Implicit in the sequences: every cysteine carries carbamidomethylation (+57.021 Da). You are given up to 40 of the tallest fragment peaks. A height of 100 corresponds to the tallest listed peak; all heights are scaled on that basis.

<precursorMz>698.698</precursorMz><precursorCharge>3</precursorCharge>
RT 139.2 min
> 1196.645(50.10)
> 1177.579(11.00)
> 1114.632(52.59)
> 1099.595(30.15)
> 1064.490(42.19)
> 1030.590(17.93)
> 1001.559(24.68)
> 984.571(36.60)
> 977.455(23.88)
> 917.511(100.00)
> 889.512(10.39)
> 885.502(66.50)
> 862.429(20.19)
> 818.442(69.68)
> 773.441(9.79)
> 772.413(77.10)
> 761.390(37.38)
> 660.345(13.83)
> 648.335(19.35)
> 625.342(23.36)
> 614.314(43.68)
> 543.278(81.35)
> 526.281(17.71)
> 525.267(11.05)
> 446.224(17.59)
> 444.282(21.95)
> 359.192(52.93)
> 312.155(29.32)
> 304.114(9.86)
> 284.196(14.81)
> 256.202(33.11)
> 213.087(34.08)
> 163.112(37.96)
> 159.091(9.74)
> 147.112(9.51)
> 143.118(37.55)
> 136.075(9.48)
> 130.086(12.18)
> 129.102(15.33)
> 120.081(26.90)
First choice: KGLSDFLGVISDTFAPSPDK
Match confidence: 0.99
Also possible: none in contention
Chemical formula: C95H148N22O31 | Calculated mass: 2093.0681 Da | Bond coverage: 12 of 19 | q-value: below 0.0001 | Protein match: BSD domain-containing protein 1 (BSDC1, Q9NW68) | Position in protein: 76-95 | Order taken from the database: K1-F6, L7-G8, P18-D19
Explained peaks: [(120.081, "imm(F)"), (129.102, "y1-H2O"), (130.086, "y1-NH3"), (147.112, "y1"), (213.087, "int PD"), (304.114, "int SDT"), (359.192, "y3"), (446.224, "y4"), (525.267, "y5-H2O"), (543.278, "y5"), (614.314, "y6"), (648.335, "b6"), (761.390, "y7"), (818.442, "b8"), (862.429, "y8"), (889.512, "a9"), (917.511, "b9"), (977.455, "y9"), (1030.590, "b10"), (1064.490, "y10"), (1177.579, "y11")]

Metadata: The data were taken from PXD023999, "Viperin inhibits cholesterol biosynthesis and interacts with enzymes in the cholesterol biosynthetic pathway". Species: Homo sapiens. Experimental condition: strain: HEK293T; material: cells; genotype: 3x-FLAG-viperin overexpression; treatment: anti-FLAG pull-down; extract: anti-FLAG immunoprecipitation. Peptides were produced with trypsin as the protease. The measurements used Orbitrap Fusion as the mass spectrometer and HCD for fragmentation.